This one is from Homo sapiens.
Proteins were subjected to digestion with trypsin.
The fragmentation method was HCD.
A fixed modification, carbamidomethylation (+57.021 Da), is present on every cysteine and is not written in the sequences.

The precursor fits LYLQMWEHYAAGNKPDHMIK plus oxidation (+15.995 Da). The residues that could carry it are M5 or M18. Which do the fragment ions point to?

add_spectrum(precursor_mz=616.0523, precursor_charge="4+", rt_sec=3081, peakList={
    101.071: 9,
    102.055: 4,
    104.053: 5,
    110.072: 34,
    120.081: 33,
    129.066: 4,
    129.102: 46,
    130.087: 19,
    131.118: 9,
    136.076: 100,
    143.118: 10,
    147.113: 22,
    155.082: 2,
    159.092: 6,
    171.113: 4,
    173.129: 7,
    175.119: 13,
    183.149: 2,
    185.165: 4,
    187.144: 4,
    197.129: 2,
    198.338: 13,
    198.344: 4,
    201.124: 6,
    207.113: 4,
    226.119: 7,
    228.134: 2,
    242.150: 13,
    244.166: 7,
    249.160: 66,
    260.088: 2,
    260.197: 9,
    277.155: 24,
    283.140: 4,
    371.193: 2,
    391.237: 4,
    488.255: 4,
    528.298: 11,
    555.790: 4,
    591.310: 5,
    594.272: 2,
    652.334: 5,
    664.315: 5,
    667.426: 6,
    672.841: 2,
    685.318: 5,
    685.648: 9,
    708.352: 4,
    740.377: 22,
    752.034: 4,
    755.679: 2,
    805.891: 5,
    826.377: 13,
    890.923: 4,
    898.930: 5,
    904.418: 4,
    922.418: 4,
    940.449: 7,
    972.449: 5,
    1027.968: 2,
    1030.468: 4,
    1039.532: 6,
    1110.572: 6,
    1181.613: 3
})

Take y4 at 528.298, y6 at 740.377 and y9 at 1039.532: this evidence fits M5 and not M18. M5 is the site: LYLQM[Oxidation]WEHYAAGNKPDHMIK.

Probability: 99%
Assignments: 101.071 (immonium Q), 102.055 (immonium E), 104.053 (immonium M), 110.072 (immonium H), 129.066 (int. AG), 129.102 (y1-H2O), 130.087 (y1-NH3), 136.076 (immonium Y), 147.113 (y1), 159.092 (immonium W), 242.150 (int. LQ), 249.160 (a2), 260.197 (y2), 277.155 (b2), 391.237 (y3), 528.298 (y4), 555.790 (y10²⁺), 591.310 (y11²⁺), 594.272 (int. PDHMI), 672.841 (y12²⁺), 740.377 (y6), 805.891 (y14²⁺), 898.930 (y15²⁺), 940.449 (y16-CH4SO²⁺), 972.449 (y16²⁺), 1027.968 (y17-NH3²⁺), 1039.532 (y9), 1110.572 (y10), 1181.613 (y11)